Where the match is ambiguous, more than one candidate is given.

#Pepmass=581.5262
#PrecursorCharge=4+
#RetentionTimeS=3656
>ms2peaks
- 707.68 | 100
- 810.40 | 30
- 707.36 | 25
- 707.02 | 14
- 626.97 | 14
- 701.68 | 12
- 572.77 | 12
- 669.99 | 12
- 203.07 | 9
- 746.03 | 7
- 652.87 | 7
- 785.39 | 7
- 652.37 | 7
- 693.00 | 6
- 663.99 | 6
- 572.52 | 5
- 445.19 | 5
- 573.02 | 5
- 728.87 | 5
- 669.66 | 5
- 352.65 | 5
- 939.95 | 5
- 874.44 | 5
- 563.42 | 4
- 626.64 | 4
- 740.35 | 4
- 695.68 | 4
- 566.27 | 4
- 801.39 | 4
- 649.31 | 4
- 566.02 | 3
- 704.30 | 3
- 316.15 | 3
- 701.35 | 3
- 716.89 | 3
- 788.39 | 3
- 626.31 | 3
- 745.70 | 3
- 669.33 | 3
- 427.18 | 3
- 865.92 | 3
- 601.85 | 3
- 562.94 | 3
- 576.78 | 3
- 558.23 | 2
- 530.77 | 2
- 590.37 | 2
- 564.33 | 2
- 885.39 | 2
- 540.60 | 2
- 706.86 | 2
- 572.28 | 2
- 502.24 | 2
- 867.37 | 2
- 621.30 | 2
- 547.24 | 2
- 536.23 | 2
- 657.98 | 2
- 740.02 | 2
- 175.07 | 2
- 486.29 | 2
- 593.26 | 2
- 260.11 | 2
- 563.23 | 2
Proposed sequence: SDLEMQYETLQEELMALKK with an aluminium ion in place of three protons (+23.958 Da); the site is not settled
Match confidence: probable
Source protein: Keratin, type I cytoskeletal 9 (KRT9, P35527); Neutral mass: 2322.076 Da
Peak assignments: y5 = 590.37, y10++ = 601.85, y11++ = 652.37, y12++ = 728.87, y13++ = 810.40, y13+++ = 540.60, y14++ = 874.44, y15++ = 939.95, y15+++ = 626.97, y16+++ = 669.99, y17+++ = 707.68, y18+++ = 746.03, b2 = 203.07, b3 = 316.15, b4 = 445.19, b6 = 704.30, y13-H2O++ = 801.39, y14-NH3++ = 865.92, b4-H2O = 427.18, b5-H2O = 558.23, a2 = 175.07, int MQ = 260.11, int LEMQ = 502.24, y11++ M+1 = 652.87

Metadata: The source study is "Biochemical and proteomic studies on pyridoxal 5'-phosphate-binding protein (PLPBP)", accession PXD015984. Sample organism: Homo sapiens. Structural study of the conserved pyridoxal 5'-phosphate-binding protein (PLPBP, PROSC) using cross-linking mass spectrometry. The protein was cross-linked with DSSO at two ratios, and the dimer and monomer forms were analysed by EThcD or MS3-based acquisition. Conditions of this sample: treatment: DSSO cross-linking. Digestion protease: trypsin. Instrument and fragmentation method: Orbitrap Fusion ETD, CID.